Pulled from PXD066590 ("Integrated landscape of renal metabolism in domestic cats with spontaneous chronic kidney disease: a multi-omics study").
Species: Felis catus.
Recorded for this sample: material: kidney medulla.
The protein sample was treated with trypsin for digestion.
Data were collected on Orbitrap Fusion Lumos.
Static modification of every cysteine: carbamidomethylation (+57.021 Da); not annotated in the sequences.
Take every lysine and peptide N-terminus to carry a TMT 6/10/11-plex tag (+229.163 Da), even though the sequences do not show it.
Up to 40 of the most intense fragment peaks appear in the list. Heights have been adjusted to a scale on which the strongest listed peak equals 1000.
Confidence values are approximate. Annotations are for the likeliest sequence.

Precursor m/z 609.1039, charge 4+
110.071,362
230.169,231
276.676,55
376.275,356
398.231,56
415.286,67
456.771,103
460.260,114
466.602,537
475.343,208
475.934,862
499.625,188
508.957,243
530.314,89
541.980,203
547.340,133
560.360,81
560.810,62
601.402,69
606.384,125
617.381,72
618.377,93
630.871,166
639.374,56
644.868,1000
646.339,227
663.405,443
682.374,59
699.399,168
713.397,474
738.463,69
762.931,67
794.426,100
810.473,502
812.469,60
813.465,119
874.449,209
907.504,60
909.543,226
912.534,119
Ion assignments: y1 at 376.275, y2 at 475.343, y3 at 606.384, y4 at 663.405, y5 at 810.473, y6 at 909.543, b2 at 460.260, b3 at 646.339, b5 at 874.449, b7(2+) at 644.868, b8(2+) at 713.397, b8(3+) at 475.934, b9(2+) at 762.931, b9(3+) at 508.957, b10(2+) at 812.469, b10(3+) at 541.980, internal-GK at 415.286, internal-DGK at 530.314, imm H at 110.071, cleaved tag at 230.169
Sequence: TEWLDGKHVVFGMVK
Probability: 0.99
Elemental formula: C105[13C]12H184N23[15N]3O27S | Error: +0.3 ppm | Bonds covered: 11 of 14 | Neutral mass: 2432.386 Da